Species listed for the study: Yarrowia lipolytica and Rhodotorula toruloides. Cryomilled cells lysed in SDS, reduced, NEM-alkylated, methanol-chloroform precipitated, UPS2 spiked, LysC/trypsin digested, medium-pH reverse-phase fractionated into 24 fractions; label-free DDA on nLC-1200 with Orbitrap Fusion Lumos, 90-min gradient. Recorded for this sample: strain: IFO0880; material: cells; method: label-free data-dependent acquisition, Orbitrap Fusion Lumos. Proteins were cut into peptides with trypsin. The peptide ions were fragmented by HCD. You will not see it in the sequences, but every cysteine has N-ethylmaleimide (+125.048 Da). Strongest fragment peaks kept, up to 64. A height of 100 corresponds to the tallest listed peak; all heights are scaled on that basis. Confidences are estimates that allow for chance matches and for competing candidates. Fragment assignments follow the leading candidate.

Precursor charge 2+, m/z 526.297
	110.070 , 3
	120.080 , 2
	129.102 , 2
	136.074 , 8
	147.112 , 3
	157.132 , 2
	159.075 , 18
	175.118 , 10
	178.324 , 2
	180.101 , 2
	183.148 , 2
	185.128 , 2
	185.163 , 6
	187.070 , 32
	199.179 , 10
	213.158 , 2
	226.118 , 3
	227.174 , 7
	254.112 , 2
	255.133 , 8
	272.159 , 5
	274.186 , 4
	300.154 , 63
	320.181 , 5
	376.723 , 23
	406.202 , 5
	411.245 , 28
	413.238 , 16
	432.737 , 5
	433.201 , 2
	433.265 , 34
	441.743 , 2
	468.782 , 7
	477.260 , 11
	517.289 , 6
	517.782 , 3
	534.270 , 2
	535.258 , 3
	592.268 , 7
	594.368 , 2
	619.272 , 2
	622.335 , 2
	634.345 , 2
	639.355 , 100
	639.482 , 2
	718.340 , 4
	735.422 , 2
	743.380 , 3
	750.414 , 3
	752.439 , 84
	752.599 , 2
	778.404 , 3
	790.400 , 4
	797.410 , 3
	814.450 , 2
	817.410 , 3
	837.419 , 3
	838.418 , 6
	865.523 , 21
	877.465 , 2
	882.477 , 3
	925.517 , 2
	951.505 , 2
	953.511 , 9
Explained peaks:
175.12	y1 +R
274.19	y2 +V
411.25	y3 +H
639.36	y5 +LD
320.18	y5 2+
752.44	y6 +L
376.72	y6 2+
865.52	y7 +L
433.27	y7 2+
468.78	y8 2+ +A
187.07	b2 +DA
300.15	b3 +L
413.24	b4 +L
778.40	b7 +LDH
159.08	a2
272.16	a3
750.41	a7
517.29	precursor-H2O 2+
517.78	precursor-NH3 2+
157.13	int(AL-CO)
185.13	int(AL)
199.18	int(LL-CO)
227.17	int(LL)
110.07	immonium H
Call: DALLLDHVR
Estimated confidence: secure
PTMs: none
Chemical formula: C46H78N14O14
Theoretical neutral mass: 1050.5822 Da
Bond coverage: 7 of 8
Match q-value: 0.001
Observed mass: 1050.579 Da
Order not shown by the fragments: L5-D6